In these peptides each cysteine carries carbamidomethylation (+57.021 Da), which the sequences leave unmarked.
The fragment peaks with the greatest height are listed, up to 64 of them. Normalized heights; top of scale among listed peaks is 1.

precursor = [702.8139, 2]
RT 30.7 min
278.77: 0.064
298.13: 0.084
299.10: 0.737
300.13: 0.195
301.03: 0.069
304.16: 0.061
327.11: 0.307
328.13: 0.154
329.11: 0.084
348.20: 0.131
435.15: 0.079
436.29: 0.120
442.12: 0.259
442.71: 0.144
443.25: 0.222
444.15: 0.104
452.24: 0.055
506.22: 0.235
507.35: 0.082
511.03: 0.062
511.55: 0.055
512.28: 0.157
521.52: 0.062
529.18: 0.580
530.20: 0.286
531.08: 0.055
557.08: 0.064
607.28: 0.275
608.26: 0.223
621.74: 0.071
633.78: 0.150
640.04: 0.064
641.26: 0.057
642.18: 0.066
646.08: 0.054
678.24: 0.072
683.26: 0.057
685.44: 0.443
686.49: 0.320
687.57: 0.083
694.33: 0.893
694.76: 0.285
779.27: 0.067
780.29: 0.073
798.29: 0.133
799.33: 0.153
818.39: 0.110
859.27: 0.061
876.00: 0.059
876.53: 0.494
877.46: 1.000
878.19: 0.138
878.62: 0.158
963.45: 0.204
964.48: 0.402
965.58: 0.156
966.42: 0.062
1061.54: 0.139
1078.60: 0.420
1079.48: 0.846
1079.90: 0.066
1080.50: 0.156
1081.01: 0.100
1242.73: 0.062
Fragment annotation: 348.20 = y_3 | 435.15 = y_4 | 506.22 = y_5 | 607.28 = y_6 | 304.16 = y_6^2 | 678.24 = y_7 | 779.27 = y_8 | 876.53 = y_9 | 963.45 = y_10 | 1078.60 = y_11 | 327.11 = b_2 | 442.12 = b_3 | 529.18 = b_4 | 798.29 = b_7 | 1061.54 = y_11-NH3 | 511.03 = b_4-H2O | 780.29 = b_7-H2O | 299.10 = a_2 | 694.76 = precursor-NH3^2 | 507.35 = y_5+i
Interpretation: YYDSPTATASNSK (confidence 0.99)
Modified residues: none | Cleavages seen: 9 of 12 | Protein match: Uncharacterized protein (AB1Y20_023197, A0AB34JER7) | Location: 1249-1261 | Neutral mass: 1403.613 Da

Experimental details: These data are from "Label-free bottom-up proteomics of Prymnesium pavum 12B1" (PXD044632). Organism(s): Prymnesium parvum. Sample conditions: strain: 12B1; material: lyophilized cell pellet; extract: tryptic peptides (urea/SDS lysate). Proteolysis: trypsin. Recorded with CID fragmentation (instrument: Orbitrap Fusion). Fragment masses are of low resolution, good to about 0.5 m/z.